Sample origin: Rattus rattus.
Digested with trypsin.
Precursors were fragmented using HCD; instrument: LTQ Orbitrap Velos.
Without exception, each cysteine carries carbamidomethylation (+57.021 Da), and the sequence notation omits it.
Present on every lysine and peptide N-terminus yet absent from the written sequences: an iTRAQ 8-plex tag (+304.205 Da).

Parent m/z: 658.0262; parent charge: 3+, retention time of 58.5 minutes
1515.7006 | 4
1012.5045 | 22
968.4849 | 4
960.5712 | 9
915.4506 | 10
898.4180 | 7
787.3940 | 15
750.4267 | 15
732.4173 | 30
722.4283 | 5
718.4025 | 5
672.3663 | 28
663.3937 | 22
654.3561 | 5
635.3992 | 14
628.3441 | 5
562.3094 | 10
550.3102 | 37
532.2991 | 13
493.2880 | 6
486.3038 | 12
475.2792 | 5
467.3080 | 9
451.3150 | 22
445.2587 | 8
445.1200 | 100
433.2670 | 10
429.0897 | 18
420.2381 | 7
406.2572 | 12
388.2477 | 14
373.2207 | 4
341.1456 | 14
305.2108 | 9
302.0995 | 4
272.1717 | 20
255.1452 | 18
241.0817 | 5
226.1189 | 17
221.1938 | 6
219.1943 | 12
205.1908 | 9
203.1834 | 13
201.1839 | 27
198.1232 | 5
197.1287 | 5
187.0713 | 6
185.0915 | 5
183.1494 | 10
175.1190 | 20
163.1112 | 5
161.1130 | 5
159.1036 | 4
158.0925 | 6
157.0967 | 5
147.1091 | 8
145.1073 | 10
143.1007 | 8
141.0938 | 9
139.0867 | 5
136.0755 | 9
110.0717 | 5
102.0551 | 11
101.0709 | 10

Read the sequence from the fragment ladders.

Precursor record: m/z 658.0262 | charge 3+ | neutral mass 1971.057 Da.

The y ladder begins at 19.018 (water plus a proton) and is read from the C-terminus:
y1 175.1190: +156.1012 = R
y2 272.1717: +97.0527 = P
y3 373.2207: +101.0490 = T
y4 486.3038: +113.0831 = L/I
y? 672.3663: +186.0625 = possibly W, or A + D, or E + G (order not shown)
y? 787.3940: +115.0277 = D
y? 915.4506: +128.0566 = Q
y? 1012.5045: +97.0539 = P
Remaining mass between the last y ion and MH+: 959.56 = an unassigned stretch

b ladder (N-terminus first), start = proton (1.007):
b1 406.2572: +405.2499 = T with the terminal +304.21
b2 493.2880: +87.0308 = S
b3 550.3102: +57.0222 = G
b4 663.3937: +113.0835 = L/I
b5 750.4267: +87.0330 = S
b7 960.5712: +210.1445 = possibly L/I + P (order not shown)

From these steps alone: TSGLS[210.1445]PQD[186.0625]LTPR. Each L may be isoleucine.

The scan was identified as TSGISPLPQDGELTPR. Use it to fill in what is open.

PL weighs 210.137, for the gap of 210.1445.
GE weighs 186.064, for the gap of 186.0625.
Whole peptide: calculated 1971.058 Da, measured 1971.057.

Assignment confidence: 99%
Marked peaks:
  175.1190 y1+
  272.1717 y2+
  373.2207 y3+
  486.3038 y4+
  672.3663 y6+
  787.3940 y7+
  915.4506 y8+
  1012.5045 y9+
  406.2572 b1+
  493.2880 b2+
  550.3102 b3+
  663.3937 b4+
  750.4267 b5+
  960.5712 b7+
  158.0925 y1-NH3+
  255.1452 y2-NH3+
  654.3561 y6-H2O+
  898.4180 y8-NH3+
  475.2792 b2-H2O+
  532.2991 b3-H2O+
  732.4173 b5-H2O+
  635.3992 a4+
  722.4283 a5+
  302.0995 internal DGE
  341.1456 internal PQD
  101.0709 Imm-Q
  102.0551 Imm-E
  305.2108 tag ion